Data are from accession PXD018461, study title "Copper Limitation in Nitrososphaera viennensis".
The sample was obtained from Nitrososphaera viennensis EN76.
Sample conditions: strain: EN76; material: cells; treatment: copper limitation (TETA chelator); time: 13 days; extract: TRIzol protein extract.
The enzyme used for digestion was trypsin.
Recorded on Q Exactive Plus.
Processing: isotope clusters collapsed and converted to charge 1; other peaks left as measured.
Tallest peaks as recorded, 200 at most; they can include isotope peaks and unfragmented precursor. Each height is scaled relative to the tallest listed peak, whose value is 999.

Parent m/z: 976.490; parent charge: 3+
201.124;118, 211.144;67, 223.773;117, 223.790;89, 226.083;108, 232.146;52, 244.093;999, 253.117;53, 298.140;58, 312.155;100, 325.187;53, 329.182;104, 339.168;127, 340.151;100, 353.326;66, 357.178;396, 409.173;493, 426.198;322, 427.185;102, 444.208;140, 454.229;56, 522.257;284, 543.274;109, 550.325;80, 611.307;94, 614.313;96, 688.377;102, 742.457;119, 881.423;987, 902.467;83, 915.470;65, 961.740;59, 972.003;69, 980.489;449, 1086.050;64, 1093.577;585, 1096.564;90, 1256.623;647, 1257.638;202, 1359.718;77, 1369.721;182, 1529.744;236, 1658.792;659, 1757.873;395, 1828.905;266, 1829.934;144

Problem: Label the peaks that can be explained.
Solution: 201.124 is internal-IS; 226.083 is b2-H2O; 244.093 is b2; 329.182 is a3; 339.168 is b3-H2O; 340.151 is b3-NH3; 357.178 is b3; 426.198 is b4-H2O; 427.185 is b4-NH3; 444.208 is b4; 550.325 is y5; 611.307 is b6-NH3; 881.423 is y8; 980.489 is y9; 1086.050 is y20(2+); 1093.577 is y10; 1256.623 is y11; 1369.721 is y12; 1529.744 is y13; 1658.792 is y14; 1757.873 is y15; 1828.905 is y16

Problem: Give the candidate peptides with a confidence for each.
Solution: QDISLAEAASLAVEC(+57.02)IYLVSEDKSSTK (0.99)

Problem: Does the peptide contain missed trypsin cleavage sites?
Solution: It contains 1, located after K23.

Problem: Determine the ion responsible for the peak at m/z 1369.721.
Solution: m/z 1369.721: y12, the last 12 residues (IYLVSEDKSSTK), charge 1+.